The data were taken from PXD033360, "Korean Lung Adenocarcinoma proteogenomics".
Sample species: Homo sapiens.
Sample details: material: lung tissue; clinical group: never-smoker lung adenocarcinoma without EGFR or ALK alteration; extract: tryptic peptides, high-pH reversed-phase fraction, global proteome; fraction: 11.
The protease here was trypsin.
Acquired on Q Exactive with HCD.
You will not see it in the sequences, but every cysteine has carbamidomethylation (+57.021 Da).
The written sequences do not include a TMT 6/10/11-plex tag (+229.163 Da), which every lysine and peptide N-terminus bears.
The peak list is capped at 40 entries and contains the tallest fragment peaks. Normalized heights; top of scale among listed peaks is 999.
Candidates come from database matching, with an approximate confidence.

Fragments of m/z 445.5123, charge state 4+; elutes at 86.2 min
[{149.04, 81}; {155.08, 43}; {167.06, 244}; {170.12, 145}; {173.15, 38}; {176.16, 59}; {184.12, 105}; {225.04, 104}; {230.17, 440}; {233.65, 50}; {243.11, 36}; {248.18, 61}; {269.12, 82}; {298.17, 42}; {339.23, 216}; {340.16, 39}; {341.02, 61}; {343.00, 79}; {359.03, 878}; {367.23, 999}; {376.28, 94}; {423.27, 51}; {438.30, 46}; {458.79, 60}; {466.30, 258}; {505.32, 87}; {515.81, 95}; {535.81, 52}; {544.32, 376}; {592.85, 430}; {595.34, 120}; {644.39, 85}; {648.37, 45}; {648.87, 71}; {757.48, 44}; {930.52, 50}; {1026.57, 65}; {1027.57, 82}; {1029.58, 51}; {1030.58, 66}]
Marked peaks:
155.08  internal PG
184.12  b(1)++
230.17  tag ion
233.65  b(2)++
243.11  internal GNA
269.12  internal PGN
298.17  b(3)++
339.23  a(1)
340.16  internal PGNA
367.23  b(1)
376.28  y(1)
423.27  y(5)++
438.30  a(2)
458.79  y(6)++
466.30  b(2)
505.32  y(2)
515.81  y(7)++
535.81  y(8)-NH3++
544.32  y(8)++
592.85  y(9)++
595.34  b(3)
644.39  y(3)-NH3
648.37  y(10)-H2O++
648.87  y(10)-H2O++ isotope
757.48  y(4)-NH3
Likeliest peptide: HVEPGNAAIREK (near certain)
Intensity explained: 66%; Backbone bonds with an ion: 9 of 11; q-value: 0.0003; Protein match: Hydroxyacylglutathione hydrolase, mitochondrial (HAGH, Q16775); Protein positions: 233-244; Organism: Homo sapiens; Precursor neutral mass: 1778.020 Da; Order taken from the database: A8-R10